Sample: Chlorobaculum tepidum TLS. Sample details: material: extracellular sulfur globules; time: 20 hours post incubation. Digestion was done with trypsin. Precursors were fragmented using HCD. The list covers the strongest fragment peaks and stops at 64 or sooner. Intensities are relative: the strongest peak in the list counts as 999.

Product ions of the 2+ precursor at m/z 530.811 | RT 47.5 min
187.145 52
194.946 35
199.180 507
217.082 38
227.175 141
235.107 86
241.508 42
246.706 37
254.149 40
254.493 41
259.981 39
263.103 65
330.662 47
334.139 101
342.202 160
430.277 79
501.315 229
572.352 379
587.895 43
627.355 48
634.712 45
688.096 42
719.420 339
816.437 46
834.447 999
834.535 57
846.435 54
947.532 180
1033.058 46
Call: LLDFAAALAR (99%)
Explained intensity: 82%
Backbone bonds with an ion: 6 of 9
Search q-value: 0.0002
Protein match: Calcineurin-like phosphoesterase domain-containing protein (CT1989, Q8KB09)
Protein's organism: Chlorobaculum tepidum
Residues whose order the peaks leave open: A7-R10
Identified fragments:
ion	m/z
a2	199.180
b2	227.175
int DF-CO	235.107
int DF	263.103
int DFA	334.139
b3	342.202
y4	430.277
y5	501.315
y6	572.352
y7	719.420
y8-H2O	816.437
y8	834.447
y9	947.532